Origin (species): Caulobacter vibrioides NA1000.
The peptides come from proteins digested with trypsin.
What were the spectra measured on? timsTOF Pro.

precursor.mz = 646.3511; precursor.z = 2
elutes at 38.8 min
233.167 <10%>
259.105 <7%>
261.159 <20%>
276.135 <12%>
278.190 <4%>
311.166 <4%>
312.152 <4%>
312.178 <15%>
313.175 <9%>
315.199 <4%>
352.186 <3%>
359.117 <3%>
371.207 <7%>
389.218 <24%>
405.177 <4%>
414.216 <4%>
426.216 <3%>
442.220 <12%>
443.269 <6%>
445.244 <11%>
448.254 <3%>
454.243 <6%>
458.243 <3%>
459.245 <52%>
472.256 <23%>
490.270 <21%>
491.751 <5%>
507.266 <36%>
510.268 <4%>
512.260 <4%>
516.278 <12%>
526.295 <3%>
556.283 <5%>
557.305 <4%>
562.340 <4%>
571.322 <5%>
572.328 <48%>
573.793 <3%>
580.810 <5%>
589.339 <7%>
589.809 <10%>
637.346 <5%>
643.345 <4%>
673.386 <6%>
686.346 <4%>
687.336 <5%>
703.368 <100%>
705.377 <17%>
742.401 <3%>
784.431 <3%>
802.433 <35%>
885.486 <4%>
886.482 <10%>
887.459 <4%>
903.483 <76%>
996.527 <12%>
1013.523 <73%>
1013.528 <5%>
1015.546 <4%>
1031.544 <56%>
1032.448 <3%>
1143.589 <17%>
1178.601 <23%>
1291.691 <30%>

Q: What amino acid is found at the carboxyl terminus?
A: R = arginine.

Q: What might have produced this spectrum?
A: LFQTVMLFHR (near certain, 99%)

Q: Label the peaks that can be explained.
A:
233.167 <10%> a2+
259.105 <7%> ?
261.159 <20%> b2+
276.135 <12%> internal FQ
278.190 <4%> ?
311.166 <4%> ?
312.152 <4%> ?
312.178 <15%> y2+
313.175 <9%> ?
315.199 <4%> ?
352.186 <3%> y5++
359.117 <3%> ?
371.207 <7%> b3-H2O+
389.218 <24%> b3+
405.177 <4%> ?
414.216 <4%> ?
426.216 <3%> ?
442.220 <12%> y3-NH3+
443.269 <6%> ?
445.244 <11%> internal TVML
448.254 <3%> ?
454.243 <6%> ?
458.243 <3%> ?
459.245 <52%> y3+
472.256 <23%> b4-H2O+
490.270 <21%> b4+
491.751 <5%> ?
507.266 <36%> y8-H2O++
510.268 <4%> ?
512.260 <4%> ?
516.278 <12%> y8++
526.295 <3%> ?
556.283 <5%> ?
557.305 <4%> ?
562.340 <4%> ?
571.322 <5%> b5-H2O+
572.328 <48%> y4+
573.793 <3%> ?
580.810 <5%> y9-H2O++
589.339 <7%> b5+
589.809 <10%> y9++
637.346 <5%> precursor-H2O++
643.345 <4%> ?
673.386 <6%> ?
686.346 <4%> y5-NH3+
687.336 <5%> ?
703.368 <100%> y5+
705.377 <17%> ?
742.401 <3%> ?
784.431 <3%> ?
802.433 <35%> y6+
885.486 <4%> ?
886.482 <10%> ?
887.459 <4%> ?
903.483 <76%> y7+
996.527 <12%> ?
1013.523 <73%> ?
1013.528 <5%> y8-H2O+
1015.546 <4%> ?
1031.544 <56%> y8+
1032.448 <3%> ?
1143.589 <17%> ?
1178.601 <23%> y9+
1291.691 <30%> precursor+